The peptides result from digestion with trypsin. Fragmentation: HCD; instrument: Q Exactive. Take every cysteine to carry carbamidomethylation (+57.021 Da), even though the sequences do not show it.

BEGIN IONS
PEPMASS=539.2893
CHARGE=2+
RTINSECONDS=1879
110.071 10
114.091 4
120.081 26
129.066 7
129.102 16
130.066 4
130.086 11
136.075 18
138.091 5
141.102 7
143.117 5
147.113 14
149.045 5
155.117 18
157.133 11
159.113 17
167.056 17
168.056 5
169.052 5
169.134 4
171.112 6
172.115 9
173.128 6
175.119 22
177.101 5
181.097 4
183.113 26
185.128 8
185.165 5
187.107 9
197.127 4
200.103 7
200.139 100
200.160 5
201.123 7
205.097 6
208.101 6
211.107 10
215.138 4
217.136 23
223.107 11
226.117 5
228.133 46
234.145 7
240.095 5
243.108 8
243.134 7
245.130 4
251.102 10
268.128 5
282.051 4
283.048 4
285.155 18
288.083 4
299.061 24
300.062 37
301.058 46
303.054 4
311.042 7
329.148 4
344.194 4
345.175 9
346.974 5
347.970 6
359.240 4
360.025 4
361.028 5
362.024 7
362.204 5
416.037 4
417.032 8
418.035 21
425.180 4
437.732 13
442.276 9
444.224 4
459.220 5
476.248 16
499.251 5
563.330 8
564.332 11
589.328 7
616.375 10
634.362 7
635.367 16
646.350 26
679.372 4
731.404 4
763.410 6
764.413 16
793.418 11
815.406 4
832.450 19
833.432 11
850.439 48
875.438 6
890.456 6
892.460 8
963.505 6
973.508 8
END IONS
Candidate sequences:
  NLGFGLNQSK: 65%
  NLGFGINQSK: 35%
The I/L forms fit the peaks equally well.
Observed mass: 1076.564 Da
Fragment assignments for the first candidate: {"immonium F": 120.081, "y1-H2O+": 129.102, "y1-NH3+": 130.086, "y1+": 147.113, "a2+": 200.139, "b2-NH3+": 211.107, "b2+": 228.133, "y2+": 234.145, "b3-NH3+": 268.128, "b3+": 285.155, "y3-H2O+": 344.194, "y3-NH3+": 345.175, "y3+": 362.204, "y4-NH3+": 459.220, "y4+": 476.248, "y5+": 589.328, "y6+": 646.350, "y7+": 793.418, "y8+": 850.439}